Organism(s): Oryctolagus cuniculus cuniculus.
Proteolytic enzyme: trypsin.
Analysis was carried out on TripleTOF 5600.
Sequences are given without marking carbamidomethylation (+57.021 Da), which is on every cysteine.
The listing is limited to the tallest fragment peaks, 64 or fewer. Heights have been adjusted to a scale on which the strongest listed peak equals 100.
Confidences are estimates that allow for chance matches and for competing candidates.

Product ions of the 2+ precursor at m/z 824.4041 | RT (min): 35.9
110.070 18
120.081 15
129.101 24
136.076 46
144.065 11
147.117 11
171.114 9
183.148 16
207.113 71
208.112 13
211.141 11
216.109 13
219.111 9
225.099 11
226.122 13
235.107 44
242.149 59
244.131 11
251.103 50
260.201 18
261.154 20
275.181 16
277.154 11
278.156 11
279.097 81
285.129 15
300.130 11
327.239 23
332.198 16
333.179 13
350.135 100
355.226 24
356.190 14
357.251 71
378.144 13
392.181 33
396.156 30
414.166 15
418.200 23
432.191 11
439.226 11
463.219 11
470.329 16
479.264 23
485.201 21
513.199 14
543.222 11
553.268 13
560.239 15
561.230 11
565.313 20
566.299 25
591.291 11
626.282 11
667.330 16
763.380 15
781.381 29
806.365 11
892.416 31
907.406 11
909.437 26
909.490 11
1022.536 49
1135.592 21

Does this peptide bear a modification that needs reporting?
No modification to report.

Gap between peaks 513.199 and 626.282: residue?
Subtraction gives 113.083, which matches the residue mass of leucine or isoleucine (L/I) (113.084).

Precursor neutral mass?
The m/z less the proton mass (1.00728), all multiplied by 2, is 1646.794 Da.

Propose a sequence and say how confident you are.
AYDYLIQNTSFANK (confidence 99%)

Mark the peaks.
F immonium: 120.081
y1-H2O: 129.101
Y immonium: 136.076
a2: 207.113
int. FA: 219.111
b2: 235.107
int. IQ: 242.149
y2-NH3: 244.131
int. YD-CO: 251.103
y2: 261.154
int. YL: 277.154
int. YD: 279.097
y3: 332.198
b3: 350.135
int. IQN: 356.190
int. DYL: 392.181
y4: 479.264
a4: 485.201
b4: 513.199
y5: 566.299
b5: 626.282
y6: 667.330
y7-H2O: 763.380
y7: 781.381
y8-NH3: 892.416
y8: 909.437
y9: 1022.536
y10: 1135.592

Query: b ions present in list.
b2, b3, b4 and b5.

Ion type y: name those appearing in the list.
y2, y3, y4, y5, y6, y7, y8, y9 and y10.